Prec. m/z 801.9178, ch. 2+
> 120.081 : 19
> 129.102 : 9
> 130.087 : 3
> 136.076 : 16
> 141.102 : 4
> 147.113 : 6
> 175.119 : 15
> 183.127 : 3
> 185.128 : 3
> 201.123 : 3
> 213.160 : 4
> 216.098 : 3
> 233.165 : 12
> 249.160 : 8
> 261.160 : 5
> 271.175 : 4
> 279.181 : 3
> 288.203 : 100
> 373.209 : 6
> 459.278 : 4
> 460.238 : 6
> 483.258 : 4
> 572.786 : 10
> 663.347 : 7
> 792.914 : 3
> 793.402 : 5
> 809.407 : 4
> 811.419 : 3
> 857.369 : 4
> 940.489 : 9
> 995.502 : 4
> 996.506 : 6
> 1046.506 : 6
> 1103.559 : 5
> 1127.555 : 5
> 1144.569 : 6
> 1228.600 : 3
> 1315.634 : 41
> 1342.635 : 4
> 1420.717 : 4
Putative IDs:
- (+26)-RLYPPSAEYPDLR - good
Modified residues: an acetaldehyde adduct on the N-terminus
Error: +0.5 ppm
Cleavages seen: 6 of 12
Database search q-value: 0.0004
Source protein: Creatine kinase U-type, mitochondrial (Ckmt1, P30275)
Location: 46-58
Observed mass: 1601.821 Da
Stretches of unproven order: L2-Y3, P4-E8, P10-D11
Peak labels: 136.076 Imm-Y, 175.119 y1, 183.127 b1, 271.175 y2-NH3, 279.181 b2-NH3, 288.203 y2, 459.278 b3, 483.258 y4-NH3, 572.786 y10²⁺, 663.347 y5, 792.914 precursor-H2O²⁺, 793.402 precursor-NH3²⁺, 940.489 b8, 1103.559 b9, 1144.569 y10, 1315.634 b11, 1420.717 y12

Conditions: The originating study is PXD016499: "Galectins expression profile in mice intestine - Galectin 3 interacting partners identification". The material is from Mus musculus. Sample details: strain: C57BL/6; material: jejunum enterocytes. Peptides were produced with trypsin as the protease. MS2 fragmentation method: HCD.